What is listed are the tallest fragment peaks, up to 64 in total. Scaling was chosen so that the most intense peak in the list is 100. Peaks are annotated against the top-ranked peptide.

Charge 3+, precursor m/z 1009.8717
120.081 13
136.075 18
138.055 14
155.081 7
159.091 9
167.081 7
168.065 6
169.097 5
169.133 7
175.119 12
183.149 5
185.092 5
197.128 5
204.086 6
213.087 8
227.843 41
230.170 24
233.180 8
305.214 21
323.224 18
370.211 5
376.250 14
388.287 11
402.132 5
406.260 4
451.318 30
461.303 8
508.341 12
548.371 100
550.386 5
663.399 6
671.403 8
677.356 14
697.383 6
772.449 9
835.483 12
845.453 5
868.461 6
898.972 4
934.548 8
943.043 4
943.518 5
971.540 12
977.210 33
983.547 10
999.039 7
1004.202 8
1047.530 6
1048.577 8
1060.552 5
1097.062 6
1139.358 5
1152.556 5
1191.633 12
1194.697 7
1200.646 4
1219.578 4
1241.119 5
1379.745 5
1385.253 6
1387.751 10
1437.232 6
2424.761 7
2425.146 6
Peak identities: 451.318 y1, 548.371 y2, 663.399 y3, 835.483 y5, 934.548 y6, 1194.697 y8, 376.250 b1, 677.356 b3, 1047.530 b12++, 1097.062 b13++, 868.461 b10-H3PO4++, 1191.633 b16-H3PO4++, 977.210 p-H3PO4+++, 1004.202 p-NH3+++, 185.092 internal-DP-CO, 213.087 internal-DP, 120.081 immonium F, 159.091 immonium W, 305.214 tag ion
Call: (+304.21)-AWDS(+79.97)LNESNK(+304.21)FLVTADPK(+304.21) (confidence 0.60); (+304.21)-AWDSLNES(+79.97)NK(+304.21)FLVTADPK(+304.21) (confidence 0.30)
Source protein: Protein prune homolog 2 (PRUNE2, Q8WUY3)
Taxon: Homo sapiens
Measured neutral mass: 3026.593 Da

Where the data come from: The analysed material came from Homo sapiens. Recorded for this sample: method: TMTpro 18-plex, Orbitrap HCD MS2. Digestion protease: trypsin. Fragmentation technique: HCD.